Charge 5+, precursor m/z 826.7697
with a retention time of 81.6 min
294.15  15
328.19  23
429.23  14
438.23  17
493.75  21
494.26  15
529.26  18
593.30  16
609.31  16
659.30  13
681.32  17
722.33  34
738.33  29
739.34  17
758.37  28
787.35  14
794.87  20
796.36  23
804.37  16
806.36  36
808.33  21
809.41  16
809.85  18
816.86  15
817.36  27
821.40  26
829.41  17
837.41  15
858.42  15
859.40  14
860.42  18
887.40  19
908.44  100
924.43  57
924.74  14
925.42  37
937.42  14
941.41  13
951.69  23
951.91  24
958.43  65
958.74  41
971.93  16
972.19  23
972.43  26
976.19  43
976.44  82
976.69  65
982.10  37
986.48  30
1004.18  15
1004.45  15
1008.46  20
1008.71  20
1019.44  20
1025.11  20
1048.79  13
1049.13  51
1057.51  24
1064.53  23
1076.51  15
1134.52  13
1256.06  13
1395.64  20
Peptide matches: {"VEVTKDEGQAEATNM[Oxidation]DEDADGKKEQTDDGVSVEDTVMK": "90%"}
Calculated mass: 4128.8111 Da | Precursor mass error: +0.2 ppm | Explained intensity: 34% | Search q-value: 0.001 | Observed mass: 4128.812 Da | Order not shown by the fragments: V1-V3, K5-G8, N14-M15, D16-D18, A19-Q25, T26-D28, G29-V30, D34-K38
Matched peaks: {"593.30": "y5", "722.33": "y6", "821.40": "y7", "908.44": "y8", "1064.53": "y10", "1395.64": "y13", "1076.51": "y20++", "1256.06": "y23++", "924.74": "y25+++", "958.43": "y26+++", "982.10": "y27+++", "1025.11": "y28+++", "1048.79": "y29+++", "328.19": "b3", "429.23": "b4", "858.42": "b8", "986.48": "b9", "493.75": "b9++", "1057.51": "b10", "529.26": "b10++", "804.37": "y7-NH3"}

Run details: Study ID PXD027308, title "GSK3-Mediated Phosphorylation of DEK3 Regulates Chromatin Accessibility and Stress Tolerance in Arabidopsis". The biological source of the sample is Arabidopsis thaliana. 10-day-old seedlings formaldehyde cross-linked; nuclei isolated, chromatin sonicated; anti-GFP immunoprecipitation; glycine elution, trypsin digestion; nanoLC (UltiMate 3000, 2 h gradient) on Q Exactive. Sample conditions: material: seedling nuclei; time: 10 days old; genotype: DEK3-GFP wild type; treatment: GFP immunoprecipitation; extract: anti-GFP pull-down of cross-linked nuclear extract. Protease: trypsin. Measured on Q Exactive (HCD).